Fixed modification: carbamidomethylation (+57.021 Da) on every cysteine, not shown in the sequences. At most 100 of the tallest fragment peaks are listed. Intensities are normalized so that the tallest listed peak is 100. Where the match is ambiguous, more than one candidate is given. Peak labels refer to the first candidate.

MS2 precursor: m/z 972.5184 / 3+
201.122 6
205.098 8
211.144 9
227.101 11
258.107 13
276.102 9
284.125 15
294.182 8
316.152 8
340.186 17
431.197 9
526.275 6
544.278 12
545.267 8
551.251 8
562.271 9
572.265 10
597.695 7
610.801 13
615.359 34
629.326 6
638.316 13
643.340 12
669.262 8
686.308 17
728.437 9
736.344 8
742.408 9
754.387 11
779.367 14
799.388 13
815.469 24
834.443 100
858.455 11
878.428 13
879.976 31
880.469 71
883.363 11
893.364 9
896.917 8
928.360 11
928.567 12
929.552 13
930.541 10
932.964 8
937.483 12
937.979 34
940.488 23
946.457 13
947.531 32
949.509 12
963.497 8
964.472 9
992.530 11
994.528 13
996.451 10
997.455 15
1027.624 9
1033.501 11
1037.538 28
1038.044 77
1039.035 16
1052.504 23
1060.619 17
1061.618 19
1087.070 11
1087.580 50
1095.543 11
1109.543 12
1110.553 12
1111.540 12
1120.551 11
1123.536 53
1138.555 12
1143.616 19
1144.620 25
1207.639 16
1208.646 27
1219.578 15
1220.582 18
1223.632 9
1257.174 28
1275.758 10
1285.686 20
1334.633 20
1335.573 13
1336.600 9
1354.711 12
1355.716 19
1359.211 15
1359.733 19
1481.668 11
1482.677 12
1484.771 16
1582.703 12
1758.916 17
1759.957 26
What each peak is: [(284.125, "int GPE"), (316.152, "int SLD"), (431.197, "int FGPE"), (615.359, "y6"), (629.326, "b6"), (728.437, "y7"), (742.408, "b7"), (815.469, "y8"), (880.469, "y16^2+"), (928.567, "y9"), (937.979, "y17^2+"), (994.528, "y18^2+"), (1027.624, "y10"), (1038.044, "y19^2+"), (1087.580, "y20^2+"), (1208.646, "y22^2+"), (1257.174, "y23^2+"), (1275.758, "y12"), (1285.686, "y24^2+"), (1359.211, "y25^2+"), (1759.957, "y16")]
Rank 1: VVFGPELVSLDPEEQ[Deamidated]FTVLSLSAGRPK, 0.95
Mods: deamidation on Q15 | Chemical formula: C133H211N31O42 | Calculated mass: 2914.5328 Da | Mass error: +0.2 ppm | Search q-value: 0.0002 | Measured neutral mass: 2914.533 Da

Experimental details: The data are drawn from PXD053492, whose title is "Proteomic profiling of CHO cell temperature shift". The sample was taken from Cricetulus griseus. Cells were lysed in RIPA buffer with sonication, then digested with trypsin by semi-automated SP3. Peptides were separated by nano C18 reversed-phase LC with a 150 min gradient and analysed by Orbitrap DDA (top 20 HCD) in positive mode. Sample conditions: strain: CHO-K1 (monoclonal antibody producing); material: cells; medium: SFM-II; treatment: temperature shift to 31 °C. Proteins were cut into peptides with trypsin. Instrument used: Orbitrap Eclipse. Fragmentation used: HCD.